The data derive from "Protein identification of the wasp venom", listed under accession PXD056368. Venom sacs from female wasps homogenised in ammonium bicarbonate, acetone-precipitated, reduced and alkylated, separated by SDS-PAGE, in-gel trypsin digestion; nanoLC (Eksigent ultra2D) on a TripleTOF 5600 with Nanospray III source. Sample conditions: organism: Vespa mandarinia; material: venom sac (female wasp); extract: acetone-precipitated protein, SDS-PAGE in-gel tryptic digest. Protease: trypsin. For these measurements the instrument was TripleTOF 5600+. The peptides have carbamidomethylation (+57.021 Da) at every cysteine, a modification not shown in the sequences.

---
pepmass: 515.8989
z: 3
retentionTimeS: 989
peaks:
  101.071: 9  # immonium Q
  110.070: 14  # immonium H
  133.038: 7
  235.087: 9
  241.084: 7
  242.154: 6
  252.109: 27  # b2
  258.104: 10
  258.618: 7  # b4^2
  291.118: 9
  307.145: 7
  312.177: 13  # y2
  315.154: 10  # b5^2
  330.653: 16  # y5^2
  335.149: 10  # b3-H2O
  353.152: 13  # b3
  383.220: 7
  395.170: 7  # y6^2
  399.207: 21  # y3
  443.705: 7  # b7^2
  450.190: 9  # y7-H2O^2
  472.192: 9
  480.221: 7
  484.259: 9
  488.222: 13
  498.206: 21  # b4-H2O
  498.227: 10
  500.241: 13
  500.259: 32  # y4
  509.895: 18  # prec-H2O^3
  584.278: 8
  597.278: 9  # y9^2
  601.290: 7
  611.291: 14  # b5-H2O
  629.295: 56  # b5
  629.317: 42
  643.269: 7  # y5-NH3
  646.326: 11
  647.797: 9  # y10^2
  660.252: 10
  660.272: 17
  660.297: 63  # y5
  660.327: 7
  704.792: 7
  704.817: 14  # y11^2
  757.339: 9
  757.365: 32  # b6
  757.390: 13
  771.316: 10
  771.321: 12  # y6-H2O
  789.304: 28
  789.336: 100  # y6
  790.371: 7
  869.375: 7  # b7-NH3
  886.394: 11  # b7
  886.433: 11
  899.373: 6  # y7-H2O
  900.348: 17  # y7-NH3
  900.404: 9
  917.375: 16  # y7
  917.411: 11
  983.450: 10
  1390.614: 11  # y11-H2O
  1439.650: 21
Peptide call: HNTYLQECTSHR
Certainty: confident
Molecular formula: C63H96N22O22S
Theoretical neutral mass: 1544.6790 Da
Precursor error: -2.7 ppm
Explained intensity: 63%
Backbone bonds with an ion: 10 of 11
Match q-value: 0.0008
Precursor neutral mass: 1544.675 Da